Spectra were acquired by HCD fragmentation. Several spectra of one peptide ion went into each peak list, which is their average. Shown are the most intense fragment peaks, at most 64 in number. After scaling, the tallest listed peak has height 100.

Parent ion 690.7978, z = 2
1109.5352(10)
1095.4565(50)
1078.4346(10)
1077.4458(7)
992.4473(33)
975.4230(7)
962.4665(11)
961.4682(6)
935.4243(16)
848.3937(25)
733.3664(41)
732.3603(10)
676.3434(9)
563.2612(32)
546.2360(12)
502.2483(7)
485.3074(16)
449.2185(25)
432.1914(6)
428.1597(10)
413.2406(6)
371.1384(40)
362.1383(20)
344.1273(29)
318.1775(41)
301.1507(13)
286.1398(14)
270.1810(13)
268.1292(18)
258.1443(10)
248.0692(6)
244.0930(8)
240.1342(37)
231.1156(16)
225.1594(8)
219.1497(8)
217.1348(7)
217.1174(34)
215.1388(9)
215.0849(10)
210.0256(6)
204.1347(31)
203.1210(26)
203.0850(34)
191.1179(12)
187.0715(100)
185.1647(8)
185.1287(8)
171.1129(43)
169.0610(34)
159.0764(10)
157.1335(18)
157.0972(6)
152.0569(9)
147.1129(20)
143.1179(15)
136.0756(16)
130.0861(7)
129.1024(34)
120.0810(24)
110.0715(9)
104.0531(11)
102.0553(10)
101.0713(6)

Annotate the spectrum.
| m/z | ion |
|---|---|
| 147.1129 | y1 |
| 204.1347 | y2 |
| 318.1775 | y3 |
| 449.2185 | y4 |
| 563.2612 | y5 |
| 676.3434 | y6 |
| 733.3664 | y7 |
| 848.3937 | y8 |
| 935.4243 | y9 |
| 992.4473 | y10 |
| 1095.4565 | y11 |
| 187.0715 | b2 |
| 286.1398 | b3 |
| 129.1024 | y1-H2O |
| 130.0861 | y1-NH3 |
| 301.1507 | y3-NH3 |
| 432.1914 | y4-NH3 |
| 546.2360 | y5-NH3 |
| 975.4230 | y10-NH3 |
| 1077.4458 | y11-H2O |
| 1078.4346 | y11-NH3 |
| 169.0610 | b2-H2O |
| 268.1292 | b3-H2O |
| 371.1384 | b4-H2O |
| 428.1597 | b5-H2O |
| 102.0553 | a1 |
| 159.0764 | a2 |
| 258.1443 | a3 |
| 143.1179 | internal GL-CO |
| 157.0972 | internal GV |
| 171.1129 | internal GL |
| 203.0850 | internal VC |
| 248.0692 | internal CGS |
| 104.0531 | imm(M) |

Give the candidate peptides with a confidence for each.
EGVCGSDGLNMNGK, very high, 99%